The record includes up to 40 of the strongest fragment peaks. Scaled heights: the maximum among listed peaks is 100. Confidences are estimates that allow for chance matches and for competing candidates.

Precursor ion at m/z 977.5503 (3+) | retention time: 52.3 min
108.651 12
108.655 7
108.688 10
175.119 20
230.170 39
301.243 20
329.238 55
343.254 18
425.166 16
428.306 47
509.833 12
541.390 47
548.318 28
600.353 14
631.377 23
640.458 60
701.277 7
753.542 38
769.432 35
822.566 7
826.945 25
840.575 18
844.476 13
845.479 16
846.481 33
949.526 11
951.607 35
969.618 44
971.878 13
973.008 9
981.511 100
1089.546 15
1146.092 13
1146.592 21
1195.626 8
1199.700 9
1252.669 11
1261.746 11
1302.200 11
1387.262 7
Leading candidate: (+229.16)-VVLVLSEPPDDFEGGEIK(+229.16)PIYR (99%)
Calculated mass: 2929.6207 Da | Observed mass: 2929.629 Da
Annotated peaks: 175.12: y1; 230.17: tag ion; 301.24: a1; 329.24: b1; 425.17: int PPDD; 428.31: b2; 509.83: y6^2+; 541.39: b3; 548.32: y4; 631.38: y9^2+; 640.46: b4; 701.28: int PPDDFE; 753.54: b5; 769.43: y11^2+; 822.57: b6-H2O; 826.95: y12^2+; 840.58: b6; 951.61: b7-H2O; 969.62: b7; 971.88: precursor-NH3^3+; 981.51: y15^2+; 1089.55: y17^2+; 1146.09: y18^2+; 1146.59: y18^2+ iso1; 1195.63: y19^2+; 1261.75: y9

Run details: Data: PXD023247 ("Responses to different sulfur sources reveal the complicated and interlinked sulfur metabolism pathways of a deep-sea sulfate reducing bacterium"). The sample analysed here came from Oceanidesulfovibrio marinus. Recorded for this sample: run type: fraction series; strain: CS1; material: cells. For digestion, trypsin was used. Setup: Q Exactive Plus, HCD.